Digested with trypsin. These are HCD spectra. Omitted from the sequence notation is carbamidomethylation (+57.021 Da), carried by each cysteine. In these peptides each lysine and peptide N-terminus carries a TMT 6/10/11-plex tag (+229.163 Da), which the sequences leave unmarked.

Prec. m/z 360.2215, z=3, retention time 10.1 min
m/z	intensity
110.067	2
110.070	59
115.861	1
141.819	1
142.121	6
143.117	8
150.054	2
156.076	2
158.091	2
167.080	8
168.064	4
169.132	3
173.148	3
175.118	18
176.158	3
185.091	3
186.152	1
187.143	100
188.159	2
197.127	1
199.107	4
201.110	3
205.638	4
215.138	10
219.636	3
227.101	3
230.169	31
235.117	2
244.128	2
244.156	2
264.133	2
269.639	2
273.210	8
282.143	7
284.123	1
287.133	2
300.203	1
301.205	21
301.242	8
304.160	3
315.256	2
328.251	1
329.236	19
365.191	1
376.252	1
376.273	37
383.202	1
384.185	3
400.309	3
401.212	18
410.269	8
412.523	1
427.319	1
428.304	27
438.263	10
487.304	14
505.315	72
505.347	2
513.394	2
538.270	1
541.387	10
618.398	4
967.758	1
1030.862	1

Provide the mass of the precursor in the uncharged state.
By the relation M = (m/z − 1.00728) × 3, M is 1077.643 Da.

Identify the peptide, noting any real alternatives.
VVLHPER
Probability: 99%
Lower-ranked matches: none in contention

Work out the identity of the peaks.
110.070 [immonium H], 158.091 [y1-NH3], 175.118 [y1], 201.110 [y3²⁺], 230.169 [cleaved tag], 269.639 [y4²⁺], 287.133 [y2-NH3], 301.242 [a1], 304.160 [y2], 329.236 [b1], 383.202 [y3-H2O], 384.185 [y3-NH3], 400.309 [a2], 401.212 [y3], 428.304 [b2], 513.394 [a3], 538.270 [y4], 541.387 [b3]

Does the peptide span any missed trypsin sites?
The peptide contains none.

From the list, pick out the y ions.
y1, y2, y3 and y4.

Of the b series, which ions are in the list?
b1, b2 and b3.

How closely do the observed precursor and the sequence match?
Calculation gives m/z 360.2239, hence an error of -6.6 ppm.